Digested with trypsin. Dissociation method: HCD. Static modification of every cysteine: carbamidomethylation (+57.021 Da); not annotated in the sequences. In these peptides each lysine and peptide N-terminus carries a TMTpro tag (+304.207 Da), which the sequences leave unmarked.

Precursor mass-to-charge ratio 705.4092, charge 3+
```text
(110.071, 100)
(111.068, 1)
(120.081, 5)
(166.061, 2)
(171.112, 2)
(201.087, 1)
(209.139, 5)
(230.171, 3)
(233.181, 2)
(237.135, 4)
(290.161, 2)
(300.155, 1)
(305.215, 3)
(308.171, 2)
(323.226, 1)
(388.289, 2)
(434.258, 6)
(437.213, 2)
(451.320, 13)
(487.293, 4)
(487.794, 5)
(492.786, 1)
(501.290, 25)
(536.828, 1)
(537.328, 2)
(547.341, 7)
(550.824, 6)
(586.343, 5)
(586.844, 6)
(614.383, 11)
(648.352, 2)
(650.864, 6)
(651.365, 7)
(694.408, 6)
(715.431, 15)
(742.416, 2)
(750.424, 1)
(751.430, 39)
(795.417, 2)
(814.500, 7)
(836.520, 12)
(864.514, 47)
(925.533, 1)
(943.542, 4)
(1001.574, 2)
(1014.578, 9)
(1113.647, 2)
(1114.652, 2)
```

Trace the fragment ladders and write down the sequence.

Precursor m/z 705.4092 at 3+ works out to 2113.206 Da neutral mass.

Starting from water plus a proton (19.018), the y series reads from the C-terminus:
y1 451.320: +432.302 = K(+304.21)
y2 614.383: +163.063 = Y
y3 715.431: +101.048 = T
y4 814.500: +99.069 = V
y5 943.542: +129.042 = E
y6 1014.578: +71.036 = A
y7 1113.647: +99.069 = V
Delta mass, final y ion to intact peptide (MH+): 1000.57 = a gap of unknown composition

Stepping through the b ions from the N-terminus, beginning from a proton (1.007):
b1 434.258: +433.251 = E with the terminal +304.21
b2 547.341: +113.083 = L/I
b3 694.408: +147.067 = F
b4 751.430: +57.022 = G
b5 864.514: +113.084 = L/I
b6 1001.574: +137.060 = H

The matched peptide is ELFGIHVAEVTYK, calculated mass 2113.207 Da. The ladders do not distinguish L from I.

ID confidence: 0.99
Fragment matches: y1 at 451.320, y2 at 614.383, y3 at 715.431, y4 at 814.500, y5 at 943.542, y6 at 1014.578, y7 at 1113.647, b1 at 434.258, b2 at 547.341, b3 at 694.408, b4 at 751.430, b5 at 864.514, b6 at 1001.574, b6++ at 501.290, b7++ at 550.824, b8++ at 586.343, b9++ at 650.864, y5-H2O at 925.533, a5 at 836.520, int. GI at 171.112, int. AE at 201.087, int. HV-CO at 209.139, int. HV at 237.135, int. VAE at 300.155, int. GIH at 308.171, int. HVAE at 437.213, H immonium at 110.071, F immonium at 120.081, whole tag at 305.215, b8++ M+1 at 586.844, b9++ M+1 at 651.365, y7 M+1 at 1114.652